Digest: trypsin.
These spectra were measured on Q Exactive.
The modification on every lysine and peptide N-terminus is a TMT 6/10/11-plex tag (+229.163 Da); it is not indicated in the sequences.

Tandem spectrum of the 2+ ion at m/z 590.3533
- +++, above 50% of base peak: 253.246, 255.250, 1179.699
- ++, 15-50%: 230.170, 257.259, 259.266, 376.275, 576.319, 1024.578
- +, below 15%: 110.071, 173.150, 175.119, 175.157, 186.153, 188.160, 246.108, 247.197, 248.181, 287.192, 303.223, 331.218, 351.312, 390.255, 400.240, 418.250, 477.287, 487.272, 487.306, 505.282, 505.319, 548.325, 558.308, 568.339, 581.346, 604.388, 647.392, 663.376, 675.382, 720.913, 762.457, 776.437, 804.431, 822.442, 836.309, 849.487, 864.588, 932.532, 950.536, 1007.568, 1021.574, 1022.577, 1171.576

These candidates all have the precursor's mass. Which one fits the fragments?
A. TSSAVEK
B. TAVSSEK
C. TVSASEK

TSSAVEK, candidate A. Matching b and y ions: 11 for A, 6 for B and 7 for C.

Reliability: 99%
Ion assignments:
1179.699: precursor
230.170: tag ion
576.319: b4
376.275: y1
505.319: y2
505.282: b3
675.382: b5
849.487: y6
804.431: b6
331.218: b1
604.388: y3
303.223: a1
548.325: a4
762.457: y5
581.346: precursor-H2O²⁺
418.250: b2
647.392: a5
477.287: a3
776.437: a6
390.255: a2
487.272: b3-H2O
558.308: b4-H2O
487.306: y2-H2O
400.240: b2-H2O
246.108: SSA internal